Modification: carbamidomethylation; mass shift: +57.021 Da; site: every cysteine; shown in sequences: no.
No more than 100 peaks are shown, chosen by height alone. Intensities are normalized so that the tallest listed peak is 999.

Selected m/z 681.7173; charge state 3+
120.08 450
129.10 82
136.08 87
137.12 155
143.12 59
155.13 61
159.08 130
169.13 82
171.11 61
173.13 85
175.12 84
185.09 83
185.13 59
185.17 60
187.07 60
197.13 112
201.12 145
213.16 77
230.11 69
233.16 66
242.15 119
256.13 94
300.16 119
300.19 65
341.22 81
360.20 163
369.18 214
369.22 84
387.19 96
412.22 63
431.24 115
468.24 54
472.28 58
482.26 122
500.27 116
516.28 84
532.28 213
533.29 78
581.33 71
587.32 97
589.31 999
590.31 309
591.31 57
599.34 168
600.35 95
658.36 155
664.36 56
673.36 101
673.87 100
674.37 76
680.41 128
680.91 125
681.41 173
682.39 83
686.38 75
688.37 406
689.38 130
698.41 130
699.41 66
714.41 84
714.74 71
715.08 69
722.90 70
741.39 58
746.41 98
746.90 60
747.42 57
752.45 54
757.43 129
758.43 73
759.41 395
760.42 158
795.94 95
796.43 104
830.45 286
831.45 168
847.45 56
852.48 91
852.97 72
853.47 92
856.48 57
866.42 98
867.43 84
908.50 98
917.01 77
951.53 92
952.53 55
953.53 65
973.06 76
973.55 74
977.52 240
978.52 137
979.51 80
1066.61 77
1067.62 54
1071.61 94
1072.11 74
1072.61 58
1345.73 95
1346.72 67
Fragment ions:
* 120.08 = imm. F
* 143.12 = int AV-28
* 159.08 = a2
* 169.13 = int VP-28
* 171.11 = int AV
* 173.13 = int LS-28
* 175.12 = y1
* 185.09 = int PS
* 185.13 = int AL
* 185.17 = int LV-28
* 187.07 = b2
* 197.13 = int VP
* 201.12 = int LS
* 213.16 = int LV
* 230.11 = int GTA
* 242.15 = int AAV
* 256.13 = int PSA
* 300.16 = b3
* 300.19 = int SLV
* 360.20 = y3
* 369.18 = b4-18
* 369.22 = int PSAL
* 387.19 = b4
* 431.24 = y4
* 482.26 = b5-18
* 500.27 = b5
* 516.28 = int PSALF
* 532.28 = y5
* 533.29 = y5 13C
* 581.33 = y12^2
* 587.32 = int PSALFA
* 589.31 = y6
* 590.31 = y6 13C
* 591.31 = y6 13C2
* 599.34 = b6
* 600.35 = b6 13C
* 664.36 = y14-18^2
* 673.36 = y14^2
* 673.87 = y14^2 13C
* 674.37 = y14^2 13C2
* 688.37 = y7
* 689.38 = y7 13C
* 698.41 = b7
* 699.41 = b7 13C
* 722.90 = y15^2
* 741.39 = y8-18
* 759.41 = y8
* 760.42 = y8 13C
* 830.45 = y9
* 831.45 = y9 13C
* 953.53 = b10
* 977.52 = y10
* 978.52 = y10 13C
* 1066.61 = b11
* 1067.62 = b11 13C
* 1345.73 = y14
Peptide: ADLSLVVPSALFAAVGTAGQR
Confidence: very high
Modified residues: none
Molecular formula: C91H151N25O28
Theoretical neutral mass: 2042.1160 Da
Error: +6.9 ppm
Share of listed intensity explained: 68%
Cleavages seen: 17 of 20

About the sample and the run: The sample was obtained from Homo sapiens. Conditions of this sample: material: prostate tissue, FFPE radical prostatectomy; extract: whole cell protein extract, FASP digest; method: super-SILAC spike-in, SAX fractionation, Q Exactive. MS2 fragmentation method: HCD.